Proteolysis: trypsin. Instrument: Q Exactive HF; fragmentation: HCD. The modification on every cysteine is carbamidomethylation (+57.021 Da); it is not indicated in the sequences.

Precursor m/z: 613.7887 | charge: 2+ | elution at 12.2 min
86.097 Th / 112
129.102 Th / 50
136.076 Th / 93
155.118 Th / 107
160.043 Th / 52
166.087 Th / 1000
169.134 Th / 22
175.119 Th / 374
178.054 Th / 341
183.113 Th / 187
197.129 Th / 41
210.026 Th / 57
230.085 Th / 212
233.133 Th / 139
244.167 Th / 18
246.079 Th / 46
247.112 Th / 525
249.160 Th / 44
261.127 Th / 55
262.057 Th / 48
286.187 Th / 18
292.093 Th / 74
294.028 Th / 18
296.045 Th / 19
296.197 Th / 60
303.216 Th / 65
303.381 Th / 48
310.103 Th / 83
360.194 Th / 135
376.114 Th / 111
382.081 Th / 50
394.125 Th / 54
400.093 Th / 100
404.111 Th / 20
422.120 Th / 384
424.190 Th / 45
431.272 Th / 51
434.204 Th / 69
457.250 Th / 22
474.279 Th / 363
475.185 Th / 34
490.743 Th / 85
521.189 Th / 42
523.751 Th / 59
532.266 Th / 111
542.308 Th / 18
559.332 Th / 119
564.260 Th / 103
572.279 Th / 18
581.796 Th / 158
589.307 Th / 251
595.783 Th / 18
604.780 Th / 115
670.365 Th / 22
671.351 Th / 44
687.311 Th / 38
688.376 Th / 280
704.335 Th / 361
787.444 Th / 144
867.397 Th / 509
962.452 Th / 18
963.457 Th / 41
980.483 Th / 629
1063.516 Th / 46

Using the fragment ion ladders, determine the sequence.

Charge 2+ and m/z 613.7887 put the neutral mass of the precursor at 1225.563 Da.

Reading the y ions from the C-terminus, with water plus a proton (19.018) as the start:
y1 175.119: +156.101 = R
y2 303.216: +128.097 = K
y4 474.279: +171.063 = a gap (could be G + N, in either order)
y5 589.307: +115.028 = D
y6 704.335: +115.028 = D
y7 867.397: +163.062 = Y
y8 980.483: +113.086 = L/I
What is left from the last y ion to MH+: 246.09 = a gap (could be D + M, or M(+15.99) + V, in either order)

The b series goes from the N-terminus, and its starting value is a proton (1.007):
b2 247.112: +246.105 = a gap (could be M(+15.99) + V, in either order)
b3 360.194: +113.082 = L/I

Together the steps give [gap 246.105]LYDD[gap 171.063]KR, with each open stretch written as its mass. L stands for leucine or isoleucine, which have the same mass.

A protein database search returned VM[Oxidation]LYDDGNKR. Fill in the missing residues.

246.105 = VM[Oxidation] (calculated 246.104)
171.063 = GN (calculated 171.064)
Its calculated mass is 1225.576 Da, and the precursor gives 1225.563.

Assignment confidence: 90%
Annotation: y1 at 175.119, y2 at 303.216, y4 at 474.279, y5 at 589.307, y6 at 704.335, y7 at 867.397, y7(2+) at 434.204, y8 at 980.483, y8(2+) at 490.743, y9(2+) at 564.260, b2 at 247.112, b3 at 360.194, y2-NH3 at 286.187, y4-NH3 at 457.250, y5-NH3 at 572.279, y6-NH3 at 687.311, y8-NH3 at 963.457, y9-CH4SO at 1063.516, y9-CH4SO(2+) at 532.266, b2-CH4SO at 183.113, b3-CH4SO at 296.197, precursor-CH4SO(2+) at 581.796, internal M[Oxidation]L-CO at 233.133, internal M[Oxidation]L at 261.127, internal YDD at 394.125, internal M[Oxidation]LY at 424.190, immonium L/I at 86.097, immonium Y at 136.076